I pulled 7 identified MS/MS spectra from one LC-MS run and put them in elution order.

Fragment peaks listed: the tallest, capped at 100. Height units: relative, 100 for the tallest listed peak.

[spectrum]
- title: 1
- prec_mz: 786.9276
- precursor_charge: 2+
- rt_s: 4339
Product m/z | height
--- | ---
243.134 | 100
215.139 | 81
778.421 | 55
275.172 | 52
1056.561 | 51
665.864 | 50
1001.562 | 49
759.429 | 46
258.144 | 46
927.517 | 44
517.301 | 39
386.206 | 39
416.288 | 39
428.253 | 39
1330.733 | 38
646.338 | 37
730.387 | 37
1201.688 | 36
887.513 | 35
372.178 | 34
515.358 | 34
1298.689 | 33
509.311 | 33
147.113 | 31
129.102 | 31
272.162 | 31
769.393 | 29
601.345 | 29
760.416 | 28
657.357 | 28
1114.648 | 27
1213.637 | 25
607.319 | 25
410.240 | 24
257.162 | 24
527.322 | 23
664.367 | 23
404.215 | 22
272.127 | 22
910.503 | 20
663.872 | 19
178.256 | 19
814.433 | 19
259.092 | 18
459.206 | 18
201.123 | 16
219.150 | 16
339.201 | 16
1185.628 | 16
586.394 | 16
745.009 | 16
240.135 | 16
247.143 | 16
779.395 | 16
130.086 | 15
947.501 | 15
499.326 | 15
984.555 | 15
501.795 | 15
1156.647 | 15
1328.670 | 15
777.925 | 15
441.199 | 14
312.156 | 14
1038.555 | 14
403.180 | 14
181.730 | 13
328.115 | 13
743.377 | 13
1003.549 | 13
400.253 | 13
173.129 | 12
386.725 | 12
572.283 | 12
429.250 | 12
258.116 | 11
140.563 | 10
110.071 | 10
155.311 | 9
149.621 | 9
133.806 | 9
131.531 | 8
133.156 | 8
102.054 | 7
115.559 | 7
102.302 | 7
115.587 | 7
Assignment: LEESLNKLELEQK
Est. probability: 99%
Formula: C68H117N17O25; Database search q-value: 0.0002
Ions assigned: y(1) 147.113 | y(2) 275.172 | y(3) 404.215 | y(4) 517.301 | y(5) 646.338 | y(6) 759.429 | y(7) 887.513 | y(8) 1001.562 | y(9) 1114.648 | y(10) 1201.688 | y(10)(2+) 601.345 | y(11) 1330.733 | y(11)(2+) 665.864 | y(12)(2+) 730.387 | b(2) 243.134 | b(3) 372.178 | b(4) 459.206 | b(7) 814.433 | b(8) 927.517 | b(9) 1056.561 | b(11) 1298.689 | y(1)-H2O 129.102 | y(1)-NH3 130.086 | y(2)-H2O 257.162 | y(2)-NH3 258.144 | y(3)-H2O 386.206 | y(11)-NH3(2+) 657.357 | b(4)-H2O 441.199 | b(8)-NH3 910.503 | b(9)-H2O 1038.555 | a(2) 215.139 | p-H2O(2+) 777.925 | p-NH3(2+) 778.421 | int. SL-CO 173.129 | int. SL 201.123 | int. EE 259.092 | imm E 102.054

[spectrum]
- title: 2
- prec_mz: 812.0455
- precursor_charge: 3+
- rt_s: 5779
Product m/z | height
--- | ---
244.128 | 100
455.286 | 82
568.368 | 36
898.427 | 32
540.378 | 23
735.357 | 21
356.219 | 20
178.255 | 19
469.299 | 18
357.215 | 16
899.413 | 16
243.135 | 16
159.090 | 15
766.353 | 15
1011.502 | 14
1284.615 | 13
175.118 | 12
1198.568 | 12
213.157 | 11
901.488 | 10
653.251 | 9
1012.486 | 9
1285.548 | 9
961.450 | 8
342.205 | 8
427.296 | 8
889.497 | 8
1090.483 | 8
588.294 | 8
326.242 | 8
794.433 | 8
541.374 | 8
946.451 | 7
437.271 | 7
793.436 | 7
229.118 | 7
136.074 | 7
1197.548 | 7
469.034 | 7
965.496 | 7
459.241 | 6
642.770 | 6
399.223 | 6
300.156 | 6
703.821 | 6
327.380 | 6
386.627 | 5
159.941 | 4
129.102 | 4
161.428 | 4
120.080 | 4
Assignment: TNQGHDLPTWSGELYFEFHR
Est. probability: 90%
Formula: C111H152N30O33; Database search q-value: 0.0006
Ions assigned: y(1) 175.118 | y(3) 459.241 | y(4) 588.294 | y(5) 735.357 | y(6) 898.427 | y(7) 1011.502 | y(9) 1197.548 | y(10) 1284.615 | b(7) 766.353 | b(9)-H2O 946.451 | int. GEL 300.156 | imm F 120.080 | imm Y 136.074 | imm W 159.090

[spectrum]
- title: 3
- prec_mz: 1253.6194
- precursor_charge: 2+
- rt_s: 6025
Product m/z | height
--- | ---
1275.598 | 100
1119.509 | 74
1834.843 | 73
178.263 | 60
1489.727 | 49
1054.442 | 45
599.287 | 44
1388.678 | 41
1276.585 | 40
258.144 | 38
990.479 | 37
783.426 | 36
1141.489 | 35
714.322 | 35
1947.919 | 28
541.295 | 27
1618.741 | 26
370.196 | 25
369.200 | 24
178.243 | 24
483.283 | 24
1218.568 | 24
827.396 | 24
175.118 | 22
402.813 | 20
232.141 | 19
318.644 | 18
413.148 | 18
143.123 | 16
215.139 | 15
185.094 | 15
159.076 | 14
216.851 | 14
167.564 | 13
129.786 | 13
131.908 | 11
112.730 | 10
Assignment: TGVITSITDETLGVEYLDTEHGR
Est. probability: 99%
Formula: C107H172N28O41; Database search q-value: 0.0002
Ions assigned: y(1) 175.118 | y(2) 232.141 | y(3) 369.200 | y(5) 599.287 | y(6) 714.322 | y(7) 827.396 | y(8) 990.479 | y(9) 1119.509 | y(10) 1218.568 | y(11) 1275.598 | y(12) 1388.678 | y(13) 1489.727 | y(14) 1618.741 | y(16) 1834.843 | y(17) 1947.919 | b(2) 159.076 | b(3) 258.144 | b(6)-H2O 541.295 | int. IT 215.139

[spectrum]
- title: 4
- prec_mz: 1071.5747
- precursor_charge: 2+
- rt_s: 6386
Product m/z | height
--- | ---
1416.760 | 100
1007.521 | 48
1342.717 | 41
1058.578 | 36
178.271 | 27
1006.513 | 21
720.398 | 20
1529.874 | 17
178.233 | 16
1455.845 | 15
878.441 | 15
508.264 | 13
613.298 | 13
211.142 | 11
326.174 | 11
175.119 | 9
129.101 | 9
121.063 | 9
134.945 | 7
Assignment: LPVEC[+71.0371]LPNFPIQPSLTFR
Est. probability: 90%
Ions assigned: y(1) 175.119 | y(6) 720.398 | y(12) 1416.760 | b(2) 211.142 | b(5) 613.298 | y(17)-NH3(2+) 1006.513

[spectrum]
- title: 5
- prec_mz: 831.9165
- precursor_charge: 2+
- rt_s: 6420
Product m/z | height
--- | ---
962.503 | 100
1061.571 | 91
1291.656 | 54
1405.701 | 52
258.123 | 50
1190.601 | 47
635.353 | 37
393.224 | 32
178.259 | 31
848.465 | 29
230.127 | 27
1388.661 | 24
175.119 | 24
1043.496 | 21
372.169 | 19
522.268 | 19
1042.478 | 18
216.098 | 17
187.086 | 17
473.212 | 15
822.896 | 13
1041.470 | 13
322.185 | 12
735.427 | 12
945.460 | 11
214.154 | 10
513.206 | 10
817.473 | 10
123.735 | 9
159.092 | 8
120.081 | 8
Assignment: AWNTEVNNVLEAFR
Est. probability: 99%
Formula: C74H111N21O23; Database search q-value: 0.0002
Ions assigned: y(1) 175.119 | y(2) 322.185 | y(3) 393.224 | y(4) 522.268 | y(5) 635.353 | y(7) 848.465 | y(8) 962.503 | y(9) 1061.571 | y(10) 1190.601 | y(11) 1291.656 | y(12) 1405.701 | b(2) 258.123 | b(3) 372.169 | b(4) 473.212 | y(8)-NH3 945.460 | y(12)-NH3 1388.661 | a(2) 230.127 | p-H2O(2+) 822.896 | int. NT 216.098 | imm F 120.081 | imm W 159.092

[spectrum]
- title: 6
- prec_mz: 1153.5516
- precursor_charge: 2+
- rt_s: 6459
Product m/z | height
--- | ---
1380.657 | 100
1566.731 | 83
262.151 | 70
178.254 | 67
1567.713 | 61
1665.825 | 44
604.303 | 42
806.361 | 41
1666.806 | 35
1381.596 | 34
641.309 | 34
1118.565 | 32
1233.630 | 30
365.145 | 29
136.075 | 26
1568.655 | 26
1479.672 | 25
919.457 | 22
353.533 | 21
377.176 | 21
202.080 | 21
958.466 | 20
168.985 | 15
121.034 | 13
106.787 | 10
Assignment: YISNYVSVFDQALSDNIDSR
Est. probability: 90%
Formula: C101H152N26O36; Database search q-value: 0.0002
Ions assigned: y(2) 262.151 | y(3) 377.176 | y(5) 604.303 | y(7) 806.361 | y(8) 919.457 | y(10) 1118.565 | y(12) 1380.657 | y(14) 1566.731 | y(15) 1665.825 | int. SNY 365.145 | imm Y 136.075

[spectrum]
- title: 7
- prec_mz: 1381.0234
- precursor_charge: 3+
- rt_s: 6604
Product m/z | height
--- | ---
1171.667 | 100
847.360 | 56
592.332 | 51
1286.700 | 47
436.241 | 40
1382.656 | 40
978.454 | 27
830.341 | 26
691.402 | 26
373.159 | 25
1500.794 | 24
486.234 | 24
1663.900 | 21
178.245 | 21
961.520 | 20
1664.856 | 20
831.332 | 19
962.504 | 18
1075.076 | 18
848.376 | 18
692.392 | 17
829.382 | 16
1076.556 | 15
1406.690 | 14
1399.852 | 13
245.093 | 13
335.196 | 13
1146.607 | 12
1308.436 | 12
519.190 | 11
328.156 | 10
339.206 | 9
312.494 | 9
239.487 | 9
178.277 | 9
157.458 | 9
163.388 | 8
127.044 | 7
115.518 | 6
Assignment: DTLNAM(ox)NAPLQGYPTELFPM(ox)QLYTLDPLGNVVGVTSTK
Est. probability: 90%
Formula: C184H290N44O60S2; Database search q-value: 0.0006
Ions assigned: y(3) 335.196 | y(4) 436.241 | y(6) 592.332 | y(7) 691.402 | y(10) 961.520 | y(12) 1171.667 | y(13) 1286.700 | y(16) 1663.900 | y(20)(2+) 1075.076 | b(8) 847.360 | b(8)-NH3 830.341 | int. PLQ 339.206

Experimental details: Sample conditions: organism: Saccharomyces cerevisiae. Enzyme used for proteolysis: trypsin. Frag. method: HCD.